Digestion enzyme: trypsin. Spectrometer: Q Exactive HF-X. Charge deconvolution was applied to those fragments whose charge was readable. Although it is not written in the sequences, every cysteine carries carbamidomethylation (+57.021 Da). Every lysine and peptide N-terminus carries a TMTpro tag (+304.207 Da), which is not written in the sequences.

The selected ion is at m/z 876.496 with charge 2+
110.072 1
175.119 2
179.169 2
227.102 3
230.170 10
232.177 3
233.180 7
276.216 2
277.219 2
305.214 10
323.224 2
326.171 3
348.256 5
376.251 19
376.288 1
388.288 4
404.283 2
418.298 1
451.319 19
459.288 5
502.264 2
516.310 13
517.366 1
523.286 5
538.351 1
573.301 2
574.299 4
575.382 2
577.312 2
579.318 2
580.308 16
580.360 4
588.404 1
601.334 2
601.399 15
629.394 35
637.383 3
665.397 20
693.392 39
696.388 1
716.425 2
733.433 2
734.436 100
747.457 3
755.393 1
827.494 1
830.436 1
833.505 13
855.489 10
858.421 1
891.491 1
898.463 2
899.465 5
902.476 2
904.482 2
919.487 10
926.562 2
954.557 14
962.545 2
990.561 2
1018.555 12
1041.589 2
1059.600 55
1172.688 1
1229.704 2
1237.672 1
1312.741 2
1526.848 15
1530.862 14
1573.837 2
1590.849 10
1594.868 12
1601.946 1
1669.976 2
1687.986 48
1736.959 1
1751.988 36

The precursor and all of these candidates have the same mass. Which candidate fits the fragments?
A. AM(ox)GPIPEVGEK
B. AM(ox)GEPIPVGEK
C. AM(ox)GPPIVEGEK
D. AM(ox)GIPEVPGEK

Choice D (AM(ox)GIPEVPGEK).

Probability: 99%
Identified fragments:
  227.102 PE internal
  305.214 intact tag
  326.171 PEV internal
  348.256 a1
  376.251 b1
  451.319 y1
  459.288 b2-64
  516.310 b3-64
  523.286 b2
  580.308 b3
  580.360 y2
  629.394 b4-64
  637.383 y3
  665.397 a4
  693.392 b4
  716.425 y4-18
  734.436 y4
  833.505 y5
  855.489 b6-64
  891.491 a6
  919.487 b6
  954.557 b7-64
  962.545 y6
  990.561 a7
  1018.555 b7
  1041.589 y7-18
  1059.600 y7
  1172.688 y8
  1229.704 y9
  1237.672 b10-64
  1312.741 y10-64
  1751.988 precursor